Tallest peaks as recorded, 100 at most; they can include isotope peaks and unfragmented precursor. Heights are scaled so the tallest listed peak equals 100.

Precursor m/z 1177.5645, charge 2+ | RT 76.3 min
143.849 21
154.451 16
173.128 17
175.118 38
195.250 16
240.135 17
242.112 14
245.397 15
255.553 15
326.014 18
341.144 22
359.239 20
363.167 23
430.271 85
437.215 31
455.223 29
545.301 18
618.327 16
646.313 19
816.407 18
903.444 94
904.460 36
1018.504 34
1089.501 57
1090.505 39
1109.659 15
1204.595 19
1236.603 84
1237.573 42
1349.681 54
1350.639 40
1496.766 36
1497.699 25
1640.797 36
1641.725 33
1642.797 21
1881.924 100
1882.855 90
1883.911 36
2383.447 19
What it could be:
  LGSAGSPGSGSFLFADSAAEDAALR: 99%
Chemical formula: C101H156N28O37
Calculated mass: 2353.1186 Da
Mass error: -1.8 ppm
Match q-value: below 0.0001
From protein: Cytochrome bc1 complex cytochrome b subunit (qcrB, P9WP37)
Protein positions: 496-520
Species: Mycobacterium tuberculosis
Precursor neutral mass: 2353.114 Da
Residues the ladder does not order: L1-S6, P7-S9, G10-S11, A15-D16, A18-E20, A23-L24
Interpreted peaks: 175.118 [y1]; 240.135 [b3-H2O]; 242.112 [int. GSP]; 359.239 [y3]; 430.271 [y4]; 455.223 [b6-H2O]; 545.301 [y5]; 816.407 [y8]; 903.444 [y9]; 1089.501 [y11]; 1090.505 [y11 iso1]; 1236.603 [y12]; 1349.681 [y13]; 1496.766 [y14]; 1640.797 [y16]; 1881.924 [y19]

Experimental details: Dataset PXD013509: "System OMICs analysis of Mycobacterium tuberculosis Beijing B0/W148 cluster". The sample was prepared from Mycobacterium tuberculosis. The sample: material: cells; medium: Middlebrook 7H9 with OADC; extract: whole-cell lysate, in-gel trypsin digest. Protein digestion was performed with trypsin. Analysis was carried out on Q Exactive.